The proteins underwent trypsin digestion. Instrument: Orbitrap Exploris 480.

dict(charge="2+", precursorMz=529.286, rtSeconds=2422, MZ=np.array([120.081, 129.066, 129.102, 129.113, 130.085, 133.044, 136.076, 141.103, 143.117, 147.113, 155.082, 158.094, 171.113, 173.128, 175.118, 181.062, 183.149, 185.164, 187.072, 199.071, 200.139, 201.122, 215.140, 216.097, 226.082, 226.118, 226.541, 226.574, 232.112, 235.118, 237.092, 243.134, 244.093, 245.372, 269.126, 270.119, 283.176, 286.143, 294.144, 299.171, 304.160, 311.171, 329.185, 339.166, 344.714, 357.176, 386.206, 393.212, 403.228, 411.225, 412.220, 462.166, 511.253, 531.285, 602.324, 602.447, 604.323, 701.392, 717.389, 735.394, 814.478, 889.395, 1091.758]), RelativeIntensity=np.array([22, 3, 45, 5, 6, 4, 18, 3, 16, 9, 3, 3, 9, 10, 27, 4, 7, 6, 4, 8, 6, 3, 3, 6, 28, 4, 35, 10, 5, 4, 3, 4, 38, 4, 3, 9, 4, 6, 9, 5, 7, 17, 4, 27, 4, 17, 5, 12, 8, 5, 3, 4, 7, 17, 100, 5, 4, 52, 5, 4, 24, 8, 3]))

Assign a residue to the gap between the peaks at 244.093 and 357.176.
A residue mass of 113.084, that of leucine or isoleucine (L/I), matches the observed gap of 113.083.

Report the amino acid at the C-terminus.
R, arginine.

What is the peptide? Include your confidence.
ENLVAQVER - near certain, 99%

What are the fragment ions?
Imm-R	129.113
internal VA-CO	143.117
y1-NH3	158.094
internal VA	171.113
y1	175.118
a2	216.097
b2-H2O	226.082
b2	244.093
internal VAQ	299.171
y2	304.160
a3	329.185
b3-H2O	339.166
b3	357.176
y3-NH3	386.206
y3	403.228
y4	531.285
y5	602.324
y6	701.392
y7	814.478

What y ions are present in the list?
y1, y2, y3, y4, y5, y6 and y7.

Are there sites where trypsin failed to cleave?
None.

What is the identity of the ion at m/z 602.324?
The peak at m/z 602.324 is the ion y5, which here means the last 5 residues (AQVER), charge 1+.